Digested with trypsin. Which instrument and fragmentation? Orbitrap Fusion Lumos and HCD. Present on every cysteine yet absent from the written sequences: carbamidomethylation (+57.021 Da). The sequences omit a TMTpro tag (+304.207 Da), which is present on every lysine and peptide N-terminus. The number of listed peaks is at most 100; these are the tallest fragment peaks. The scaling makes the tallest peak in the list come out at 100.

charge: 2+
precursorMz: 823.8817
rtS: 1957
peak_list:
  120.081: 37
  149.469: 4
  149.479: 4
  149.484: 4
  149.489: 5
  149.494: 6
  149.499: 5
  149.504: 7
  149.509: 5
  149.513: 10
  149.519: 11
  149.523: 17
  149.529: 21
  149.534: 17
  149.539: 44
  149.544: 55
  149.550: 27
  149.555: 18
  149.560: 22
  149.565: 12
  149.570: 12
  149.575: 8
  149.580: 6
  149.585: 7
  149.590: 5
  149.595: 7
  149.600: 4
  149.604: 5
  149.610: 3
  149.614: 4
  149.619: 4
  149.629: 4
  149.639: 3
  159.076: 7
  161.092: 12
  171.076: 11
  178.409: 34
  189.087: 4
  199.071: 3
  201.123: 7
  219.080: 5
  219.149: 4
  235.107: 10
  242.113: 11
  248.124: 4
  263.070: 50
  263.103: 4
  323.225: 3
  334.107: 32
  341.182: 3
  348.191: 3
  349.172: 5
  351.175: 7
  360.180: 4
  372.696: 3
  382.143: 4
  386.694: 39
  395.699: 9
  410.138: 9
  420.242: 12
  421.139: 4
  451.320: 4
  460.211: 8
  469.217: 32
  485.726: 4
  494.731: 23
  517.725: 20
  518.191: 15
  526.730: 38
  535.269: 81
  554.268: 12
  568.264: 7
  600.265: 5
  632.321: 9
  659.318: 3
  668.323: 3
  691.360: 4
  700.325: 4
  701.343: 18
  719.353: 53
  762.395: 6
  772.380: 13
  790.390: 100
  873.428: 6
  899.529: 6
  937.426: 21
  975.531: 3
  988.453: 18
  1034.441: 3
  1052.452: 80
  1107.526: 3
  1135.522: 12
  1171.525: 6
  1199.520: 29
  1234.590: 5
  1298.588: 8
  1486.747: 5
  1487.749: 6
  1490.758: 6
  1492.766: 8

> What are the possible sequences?
DDPSAM(ox)DFVTSAA
Certainty: 99%
Runners-up: -

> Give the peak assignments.
120.081 immonium F
161.092 y(2)
248.124 y(3)
334.107 internal-AM(ox)D
348.191 internal-FVT
349.172 y(4)
410.138 internal-M(ox)DF
420.242 b(1)
421.139 internal-SAM(ox)D
518.191 internal-PSAM(ox)D
535.269 b(2)
632.321 b(3)
691.360 a(4)
701.343 b(4)-H2O
719.353 b(4)
762.395 a(5)
772.380 b(5)-H2O
790.390 b(5)
873.428 b(6)-CH4SO
937.426 b(6)
988.453 b(7)-CH4SO
1034.441 b(7)-H2O
1052.452 b(7)
1135.522 b(8)-CH4SO
1171.525 a(8)
1199.520 b(8)
1234.590 b(9)-CH4SO
1298.588 b(9)

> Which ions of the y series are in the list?
y2, y3 and y4.

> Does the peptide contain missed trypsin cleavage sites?
Missed cleavages: none.